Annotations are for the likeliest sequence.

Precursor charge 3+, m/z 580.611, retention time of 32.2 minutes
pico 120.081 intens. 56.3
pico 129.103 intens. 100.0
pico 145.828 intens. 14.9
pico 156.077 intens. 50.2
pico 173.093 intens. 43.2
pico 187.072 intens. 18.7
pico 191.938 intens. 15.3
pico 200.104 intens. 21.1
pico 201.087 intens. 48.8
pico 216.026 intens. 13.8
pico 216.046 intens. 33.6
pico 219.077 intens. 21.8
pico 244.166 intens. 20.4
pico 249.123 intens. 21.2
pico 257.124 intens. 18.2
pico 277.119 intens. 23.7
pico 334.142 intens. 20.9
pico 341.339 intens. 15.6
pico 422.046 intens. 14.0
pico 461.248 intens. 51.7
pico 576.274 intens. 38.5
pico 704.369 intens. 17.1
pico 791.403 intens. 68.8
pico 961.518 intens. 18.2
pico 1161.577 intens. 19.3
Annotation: y4 at 461.248 | y5 at 576.274 | y6 at 704.369 | y7 at 791.403 | int(GEF) at 334.142 | Imm-F at 120.081
Putative peptide: SGTGEFEAGISKDGQTR [0.90]
Modified residues: none
Calculated monoisotopic mass: 1738.8122 Da
Explained intensity: 32%
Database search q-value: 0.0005
Precursor neutral mass: 1738.811 Da
Order not fixed by the main ion series: S1-I10, G14-R17

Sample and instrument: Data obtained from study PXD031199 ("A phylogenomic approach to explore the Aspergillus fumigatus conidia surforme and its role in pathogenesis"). Sample conditions: material: conidial surface peptides (trypsin shaving); medium: potato dextrose agar. The digest was prepared with trypsin. Instrument: Q Exactive HF.